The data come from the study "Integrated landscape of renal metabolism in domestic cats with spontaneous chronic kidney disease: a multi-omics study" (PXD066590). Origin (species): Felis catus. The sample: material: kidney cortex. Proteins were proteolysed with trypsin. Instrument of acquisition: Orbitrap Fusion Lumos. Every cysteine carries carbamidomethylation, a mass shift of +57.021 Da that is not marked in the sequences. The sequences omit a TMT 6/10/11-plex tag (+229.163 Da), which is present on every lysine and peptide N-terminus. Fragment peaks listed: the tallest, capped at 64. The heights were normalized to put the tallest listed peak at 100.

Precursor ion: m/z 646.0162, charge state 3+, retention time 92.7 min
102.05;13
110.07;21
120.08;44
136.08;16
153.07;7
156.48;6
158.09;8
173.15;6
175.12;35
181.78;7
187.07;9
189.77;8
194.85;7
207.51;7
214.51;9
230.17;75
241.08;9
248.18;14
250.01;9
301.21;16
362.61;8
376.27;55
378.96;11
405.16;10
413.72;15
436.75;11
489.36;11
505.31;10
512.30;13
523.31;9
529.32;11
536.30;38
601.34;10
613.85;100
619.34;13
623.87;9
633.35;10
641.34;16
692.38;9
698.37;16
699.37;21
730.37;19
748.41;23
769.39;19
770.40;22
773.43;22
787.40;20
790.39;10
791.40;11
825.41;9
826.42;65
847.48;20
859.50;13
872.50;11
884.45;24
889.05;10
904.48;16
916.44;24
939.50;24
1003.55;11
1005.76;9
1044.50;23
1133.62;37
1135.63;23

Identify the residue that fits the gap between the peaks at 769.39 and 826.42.
The peaks are 57.03 apart, matching glycine (G) with residue mass 57.02.

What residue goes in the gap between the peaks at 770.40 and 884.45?
The distance between the peaks is 114.05, which fits the residue mass of asparagine (N), 114.04.

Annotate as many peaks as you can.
{"376.27": "y1 +K", "536.30": "y2 +C", "699.37": "y3 +Y", "770.40": "y4 +A", "884.45": "y5 +N", "301.21": "b1 +A", "512.30": "b4 +GPG", "641.34": "b5 +E", "769.39": "b6 +Q", "826.42": "b7 +G", "939.50": "b8 +L", "102.05": "E immonium", "136.08": "Y immonium", "230.17": "tag ion"}

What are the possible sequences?
#1 AGPGEQGLLNAYCK: near certain

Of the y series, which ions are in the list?
y1, y2, y3, y4 and y5.

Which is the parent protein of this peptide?
FERM domain-containing protein 8 (FRMD8, A0ABI8A6Y3), residues 263 to 276.

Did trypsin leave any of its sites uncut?
Missed sites: 0.